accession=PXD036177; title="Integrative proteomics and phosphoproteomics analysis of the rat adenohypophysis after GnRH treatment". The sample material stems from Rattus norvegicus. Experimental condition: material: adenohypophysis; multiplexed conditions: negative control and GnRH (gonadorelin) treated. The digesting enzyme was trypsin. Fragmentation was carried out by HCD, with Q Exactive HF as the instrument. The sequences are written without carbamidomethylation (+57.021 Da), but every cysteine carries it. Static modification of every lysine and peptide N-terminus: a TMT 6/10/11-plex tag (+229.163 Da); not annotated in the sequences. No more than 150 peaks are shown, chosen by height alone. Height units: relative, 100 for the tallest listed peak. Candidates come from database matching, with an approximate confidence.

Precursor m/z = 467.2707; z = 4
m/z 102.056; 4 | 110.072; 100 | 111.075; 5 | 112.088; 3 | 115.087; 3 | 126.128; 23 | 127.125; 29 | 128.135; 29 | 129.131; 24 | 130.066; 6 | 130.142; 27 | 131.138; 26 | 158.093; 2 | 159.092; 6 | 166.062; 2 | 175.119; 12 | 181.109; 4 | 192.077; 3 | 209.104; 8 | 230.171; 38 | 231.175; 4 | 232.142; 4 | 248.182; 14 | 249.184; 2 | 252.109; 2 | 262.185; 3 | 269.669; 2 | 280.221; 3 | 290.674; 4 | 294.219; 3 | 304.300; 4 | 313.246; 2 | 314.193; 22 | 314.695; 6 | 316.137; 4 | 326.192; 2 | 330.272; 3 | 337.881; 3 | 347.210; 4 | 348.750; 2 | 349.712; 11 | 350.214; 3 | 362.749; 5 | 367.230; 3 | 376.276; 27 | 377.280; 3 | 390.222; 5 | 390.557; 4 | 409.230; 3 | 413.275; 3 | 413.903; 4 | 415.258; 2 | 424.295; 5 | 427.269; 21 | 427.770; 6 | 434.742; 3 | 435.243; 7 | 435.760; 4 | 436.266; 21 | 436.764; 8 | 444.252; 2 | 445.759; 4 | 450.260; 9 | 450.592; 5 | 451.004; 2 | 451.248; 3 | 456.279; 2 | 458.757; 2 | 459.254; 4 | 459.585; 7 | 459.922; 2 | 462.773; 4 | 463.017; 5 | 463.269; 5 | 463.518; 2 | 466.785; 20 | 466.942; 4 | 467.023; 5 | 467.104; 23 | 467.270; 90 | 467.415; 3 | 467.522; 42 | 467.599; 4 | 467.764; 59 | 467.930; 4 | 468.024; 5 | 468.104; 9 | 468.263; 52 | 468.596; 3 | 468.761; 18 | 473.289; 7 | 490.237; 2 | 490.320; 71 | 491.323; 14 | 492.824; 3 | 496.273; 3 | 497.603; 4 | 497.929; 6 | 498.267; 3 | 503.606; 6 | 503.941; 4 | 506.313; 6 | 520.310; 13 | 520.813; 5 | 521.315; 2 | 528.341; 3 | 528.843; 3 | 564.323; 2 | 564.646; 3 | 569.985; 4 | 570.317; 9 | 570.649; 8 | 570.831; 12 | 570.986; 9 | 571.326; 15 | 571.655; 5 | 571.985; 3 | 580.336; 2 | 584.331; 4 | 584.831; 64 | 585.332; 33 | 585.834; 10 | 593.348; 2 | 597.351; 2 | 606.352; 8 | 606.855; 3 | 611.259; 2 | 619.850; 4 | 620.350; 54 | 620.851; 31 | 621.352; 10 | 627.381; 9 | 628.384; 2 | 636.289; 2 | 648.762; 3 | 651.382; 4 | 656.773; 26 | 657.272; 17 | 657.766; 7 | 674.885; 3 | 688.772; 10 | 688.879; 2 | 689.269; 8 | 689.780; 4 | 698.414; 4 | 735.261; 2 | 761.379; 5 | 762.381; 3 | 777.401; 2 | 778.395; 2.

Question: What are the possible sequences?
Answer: KHEWEAHNK - very high, 99%

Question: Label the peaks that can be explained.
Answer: 376.28 = y1+ +K | 490.32 = y2+ +N | 627.38 = y3+ +H | 314.19 = y3++ | 698.41 = y4+ +A | 349.71 = y4++ | 294.22 = b1++ +K | 362.75 = b2++ +H | 427.27 = b3++ +E | 520.31 = b4++ +W | 347.21 = b4+++ | 584.83 = b5++ +E | 390.22 = b5+++ | 620.35 = b6++ +A | 413.90 = b6+++ | 688.88 = b7++ +H | 459.59 = b7+++ | 497.60 = b8+++ +N | 473.29 = y2-NH3+ | 462.77 = precursor-H2O++++ | 463.02 = precursor-NH3++++ | 467.27 = precursor++++ | 181.11 = internal AH-CO | 209.10 = internal AH | 252.11 = internal HN | 102.06 = imm E | 110.07 = imm H | 159.09 = imm W | 230.17 = cleaved tag | 126.13 = tag reporter | 127.13 = tag reporter | 128.14 = tag reporter | 129.13 = tag reporter | 130.14 = tag reporter | 131.14 = tag reporter | 111.08 = imm H iso1 | 231.18 = cleaved tag iso1 | 314.70 = y3++ iso1 | 350.21 = y4++ iso1 | 377.28 = y1+ iso1 | 390.56 = b5+++ iso1 | 427.77 = b3++ iso1 | 459.92 = b7+++ iso1 | 463.27 = precursor-NH3++++ iso1 | 463.52 = precursor-NH3++++ iso2 | 467.52 = precursor++++ iso1 | 491.32 = y2+ iso1 | 520.81 = b4++ iso1 | 521.32 = b4++ iso2 | 585.33 = b5++ iso1 | 585.83 = b5++ iso2 | 620.85 = b6++ iso1 | 621.35 = b6++ iso2 | 628.38 = y3+ iso1

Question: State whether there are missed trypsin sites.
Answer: 1, on the C-terminal side of K1.